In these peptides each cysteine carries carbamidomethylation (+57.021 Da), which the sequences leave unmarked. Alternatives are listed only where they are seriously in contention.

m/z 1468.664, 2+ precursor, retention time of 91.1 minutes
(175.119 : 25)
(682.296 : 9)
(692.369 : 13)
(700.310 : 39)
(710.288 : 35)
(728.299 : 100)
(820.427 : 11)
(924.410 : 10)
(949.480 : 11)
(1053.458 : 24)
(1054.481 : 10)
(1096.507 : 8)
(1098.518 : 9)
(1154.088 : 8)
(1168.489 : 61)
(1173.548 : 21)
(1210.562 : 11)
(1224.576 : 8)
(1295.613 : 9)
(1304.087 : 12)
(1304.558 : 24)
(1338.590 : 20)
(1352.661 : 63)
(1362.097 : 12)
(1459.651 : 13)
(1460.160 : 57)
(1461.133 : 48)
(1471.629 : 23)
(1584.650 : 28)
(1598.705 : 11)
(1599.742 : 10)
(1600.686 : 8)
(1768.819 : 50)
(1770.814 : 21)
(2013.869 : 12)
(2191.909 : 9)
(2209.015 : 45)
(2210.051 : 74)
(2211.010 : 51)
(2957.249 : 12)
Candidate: TLDCTHPVEDGIMDAANFEQFLQER 99%
Mods: only the fixed ones
Intensity explained: 61%
Taxon: Homo sapiens
Order taken from the database: T1-D3, C4-T5, P7-V8, G11-I12, M13-D14, N17-F18, F21-E24
Ions assigned:
(175.119 : 25) y1+
(682.296 : 9) n/a
(692.369 : 13) y5+
(700.310 : 39) n/a
(710.288 : 35) b6-H2O+
(728.299 : 100) b6+
(820.427 : 11) y6+
(924.410 : 10) b8+
(949.480 : 11) y7+
(1053.458 : 24) b9+
(1054.481 : 10) n/a
(1096.507 : 8) y19-NH3++
(1098.518 : 9) n/a
(1154.088 : 8) n/a
(1168.489 : 61) b10+
(1173.548 : 21) y20++
(1210.562 : 11) y9+
(1224.576 : 8) n/a
(1295.613 : 9) n/a
(1304.087 : 12) y22++
(1304.558 : 24) n/a
(1338.590 : 20) b12+
(1352.661 : 63) y11+
(1362.097 : 12) n/a
(1459.651 : 13) p-H2O++
(1460.160 : 57) p-NH3++
(1461.133 : 48) n/a
(1471.629 : 23) n/a
(1584.650 : 28) b14+
(1598.705 : 11) y13+
(1599.742 : 10) n/a
(1600.686 : 8) n/a
(1768.819 : 50) y15+
(1770.814 : 21) n/a
(2013.869 : 12) n/a
(2191.909 : 9) n/a
(2209.015 : 45) y19+
(2210.051 : 74) n/a
(2211.010 : 51) n/a
(2957.249 : 12) n/a

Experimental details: The sample analysed here came from Homo sapiens. Experimental condition: extract: whole proteome; method: triplex SILAC (light/medium/heavy), basic reversed-phase fractionation, Q Exactive; silac mix: light lenalidomide 1 uM, medium lenalidomide 10 uM, heavy DMSO; fraction: 04. Fragmentation was carried out by HCD.